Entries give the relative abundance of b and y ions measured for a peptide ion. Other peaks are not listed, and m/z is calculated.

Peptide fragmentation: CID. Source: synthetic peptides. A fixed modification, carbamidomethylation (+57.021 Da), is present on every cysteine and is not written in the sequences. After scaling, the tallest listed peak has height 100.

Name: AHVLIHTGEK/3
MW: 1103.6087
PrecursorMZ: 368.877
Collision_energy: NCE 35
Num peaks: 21
147.113 18 y1
154.589 7 b3(2+)
209.103 82 b2
217.616 4 y4(2+)
276.155 4 y2
286.145 18 y5(2+)
308.172 18 b3
333.177 18 y3
336.203 43 b6(2+)
342.687 21 y6(2+)
386.727 14 b7(2+)
399.229 25 y7(2+)
415.238 11 b8(2+)
421.256 18 b4
434.225 57 y4
448.764 100 y8(2+)
479.759 64 b9(2+)
517.293 21 y9(2+)
534.340 14 b5
571.283 14 y5
684.367 14 y6

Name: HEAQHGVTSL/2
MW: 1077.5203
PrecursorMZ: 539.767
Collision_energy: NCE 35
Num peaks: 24
219.134 13 y2
267.109 26 b2
302.135 16 b5(2+)
320.182 32 y3
330.646 39 b6(2+)
338.146 3 b3
371.198 2 y7(2+)
380.180 75 b7(2+)
406.717 1 y8(2+)
419.250 2 y4
430.704 100 b8(2+)
466.204 45 b4
471.238 1 y9(2+)
474.220 43 b9(2+)
476.271 10 y5
603.263 29 b5
613.330 14 y6
660.285 10 b6
741.389 5 y7
759.353 66 b7
812.426 32 y8
860.401 5 b8
941.469 15 y9
947.433 2 b9

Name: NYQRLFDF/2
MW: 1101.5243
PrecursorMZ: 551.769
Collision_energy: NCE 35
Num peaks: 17
166.086 17 y1
278.114 10 b2
281.113 27 y2
281.640 4 b4(2+)
406.172 5 b3
411.716 5 b6(2+)
428.182 18 y3
469.230 100 b7(2+)
494.748 16 y7(2+)
541.266 7 y4
562.273 10 b4
675.357 26 b5
697.367 12 y5
822.426 52 b6
825.425 34 y6
937.453 41 b7
988.489 1 y7

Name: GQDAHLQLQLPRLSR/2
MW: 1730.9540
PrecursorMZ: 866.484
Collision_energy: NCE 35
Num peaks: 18
509.210 5 b5
612.383 3 y10(2+)
622.294 5 b6
628.389 4 y5
680.912 7 y11(2+)
716.431 100 y12(2+)
735.912 1 b13(2+)
741.473 2 y6
750.353 4 b7
773.944 7 y13(2+)
779.428 2 b14(2+)
837.974 3 y14(2+)
982.616 2 y8
991.496 4 b9
1104.580 6 b10
1110.674 2 y9
1223.758 3 y10
1557.850 2 b14

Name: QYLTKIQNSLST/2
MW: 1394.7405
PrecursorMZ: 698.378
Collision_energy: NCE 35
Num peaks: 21
207.098 17 y2
292.129 33 b2
405.213 50 b3
407.214 17 y4
506.261 33 b4
521.257 100 y5
538.790 25 b9(2+)
552.817 8 y10(2+)
595.332 75 b10(2+)
634.356 25 b5
638.848 100 b11(2+)
649.315 83 y6
747.440 42 b6
762.399 42 y7
875.499 75 b7
890.494 50 y8
989.541 33 b8
991.542 83 y9
1076.573 17 b9
1104.626 75 y10
1189.658 50 b10

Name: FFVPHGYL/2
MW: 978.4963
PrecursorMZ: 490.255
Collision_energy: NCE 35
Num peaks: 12
245.126 1 y4(2+)
295.165 65 y2
343.187 3 y6(2+)
352.187 2 y3
394.213 18 b3
416.721 2 y7(2+)
424.708 15 b7(2+)
586.298 50 y5
628.324 3 b5
685.367 100 y6
832.435 7 y7
848.409 6 b7

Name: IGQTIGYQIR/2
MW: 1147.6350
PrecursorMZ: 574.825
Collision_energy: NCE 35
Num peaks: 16
175.119 2 y1
288.203 4 y2
299.171 10 b3
400.219 8 b4
416.262 10 y3
489.772 10 y8(2+)
513.303 25 b5
518.283 3 y9(2+)
579.325 1 y4
636.346 100 y5
733.388 2 b7
749.430 20 y6
850.478 21 y7
861.446 2 b8
974.531 4 b9
1035.558 3 y9

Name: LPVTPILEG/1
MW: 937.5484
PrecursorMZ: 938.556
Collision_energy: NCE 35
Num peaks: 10
318.166 7 y3
411.260 13 b4
508.313 11 b5
528.303 100 y5
621.397 52 b6
629.350 36 y6
728.419 2 y7
734.481 53 b7
825.472 13 y8
863.524 79 b8

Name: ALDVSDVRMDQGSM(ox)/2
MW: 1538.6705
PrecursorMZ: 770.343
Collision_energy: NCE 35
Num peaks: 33
253.085 10 y2
300.155 21 b3
310.107 23 y3
399.224 18 b4
420.671 11 y7(2+)
438.165 20 y4
470.205 2 y8(2+)
486.256 12 b5
494.250 2 b9(2+)
551.763 1 b10(2+)
553.192 21 y5
571.234 7 y10(2+)
601.283 19 b6
615.793 6 b11(2+)
620.768 26 y11(2+)
644.304 3 b12(2+)
678.282 44 y12(2+)
684.233 37 y6
687.820 14 b13(2+)
700.351 37 b7
734.824 14 y13(2+)
840.334 88 y7
856.452 50 b8
939.402 33 y8
987.493 41 b9
1054.429 43 y9
1102.520 53 b10
1141.461 100 y10
1230.578 93 b11
1240.530 11 y11
1287.600 20 b12
1355.557 9 y12
1374.632 48 b13

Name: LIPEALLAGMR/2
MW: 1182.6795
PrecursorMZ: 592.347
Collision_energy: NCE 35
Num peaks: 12
227.175 3 b2
363.181 4 y3
434.218 3 y4
479.263 100 y9(2+)
524.308 2 b5
535.805 1 y10(2+)
547.302 2 y5
637.392 1 b6
731.423 1 y7
750.476 2 b7
821.513 4 b8
957.519 15 y9

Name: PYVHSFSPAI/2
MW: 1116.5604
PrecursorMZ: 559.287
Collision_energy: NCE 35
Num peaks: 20
203.139 2 y2
261.123 3 b2
300.192 31 y3
360.192 3 b3
387.224 19 y4
409.695 2 b7(2+)
429.229 2 y8(2+)
458.222 19 b8(2+)
493.740 100 b9(2+)
497.251 10 b4
510.761 3 y9(2+)
534.292 4 y5
584.283 4 b5
621.324 4 y6
731.351 17 b6
758.383 4 y7
818.383 44 b7
857.452 5 y8
986.473 19 b9
1020.515 1 y9

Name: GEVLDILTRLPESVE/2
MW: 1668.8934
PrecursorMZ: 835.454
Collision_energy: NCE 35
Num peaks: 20
334.161 1 y3
514.251 1 b5
560.256 61 y5
604.356 1 b11(2+)
627.335 4 b6
668.877 4 b12(2+)
673.340 30 y6
712.393 16 b13(2+)
740.419 6 b7
761.927 33 b14(2+)
829.441 1 y7
841.467 1 b8
930.489 10 y8
997.568 40 b9
1043.573 7 y9
1110.652 100 b10
1156.657 2 y10
1271.684 2 y11
1336.747 6 b12
1423.779 3 b13